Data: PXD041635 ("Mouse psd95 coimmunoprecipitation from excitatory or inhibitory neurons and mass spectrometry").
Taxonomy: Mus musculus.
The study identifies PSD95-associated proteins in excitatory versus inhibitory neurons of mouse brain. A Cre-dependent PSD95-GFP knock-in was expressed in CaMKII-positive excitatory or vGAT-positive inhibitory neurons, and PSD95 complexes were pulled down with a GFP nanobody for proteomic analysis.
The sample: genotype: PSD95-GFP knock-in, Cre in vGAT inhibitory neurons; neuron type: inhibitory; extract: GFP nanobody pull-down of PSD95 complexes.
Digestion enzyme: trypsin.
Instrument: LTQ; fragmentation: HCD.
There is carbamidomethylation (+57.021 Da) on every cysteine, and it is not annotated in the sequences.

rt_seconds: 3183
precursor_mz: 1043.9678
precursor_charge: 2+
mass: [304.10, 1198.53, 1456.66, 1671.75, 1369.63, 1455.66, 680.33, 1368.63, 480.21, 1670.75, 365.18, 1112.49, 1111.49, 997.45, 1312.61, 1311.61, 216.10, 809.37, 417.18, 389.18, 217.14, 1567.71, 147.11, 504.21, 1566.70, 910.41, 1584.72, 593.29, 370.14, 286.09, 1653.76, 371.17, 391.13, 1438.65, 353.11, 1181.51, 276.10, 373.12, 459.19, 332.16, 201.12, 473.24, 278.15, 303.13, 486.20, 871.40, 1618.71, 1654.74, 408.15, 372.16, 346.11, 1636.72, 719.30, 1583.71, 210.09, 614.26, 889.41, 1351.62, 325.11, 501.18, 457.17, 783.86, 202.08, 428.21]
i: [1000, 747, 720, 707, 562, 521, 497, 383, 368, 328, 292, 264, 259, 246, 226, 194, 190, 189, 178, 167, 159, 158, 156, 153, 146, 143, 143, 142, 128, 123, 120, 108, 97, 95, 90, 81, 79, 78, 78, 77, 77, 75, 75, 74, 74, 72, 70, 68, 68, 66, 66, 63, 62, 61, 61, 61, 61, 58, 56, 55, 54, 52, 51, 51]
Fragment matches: [(147.11, "y1"), (278.15, "y2"), (365.18, "y3"), (480.21, "y4"), (593.29, "y5"), (680.33, "y6"), (809.37, "y7"), (910.41, "y8"), (997.45, "y9"), (1111.49, "y10"), (1198.53, "y11"), (1311.61, "y12"), (1368.63, "y13"), (1455.66, "y14"), (1583.71, "y15"), (1670.75, "y16"), (304.10, "b3"), (417.18, "b4"), (504.21, "b5"), (719.30, "b7"), (889.41, "b9"), (1566.70, "y15-NH3"), (286.09, "b3-H2O"), (486.20, "b5-H2O"), (614.26, "b6-H2O"), (871.40, "b9-H2O"), (276.10, "a3"), (389.18, "a4"), (201.12, "internal-IS"), (202.08, "internal-SN"), (216.10, "internal-SQ"), (303.13, "internal-SQS"), (332.16, "internal-MIS"), (1112.49, "y10 isotope"), (1312.61, "y12 isotope"), (1369.63, "y13 isotope"), (1456.66, "y14 isotope"), (1567.71, "y15-NH3 isotope")]
Candidate: GDMISQSGLSNSTESLDSMK
Estimated confidence: near certain
Lower-ranked matches: none in contention
Mods: none
Bond coverage: 17 of 19
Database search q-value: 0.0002
Taxon: Mus musculus
Neutral mass: 2085.921 Da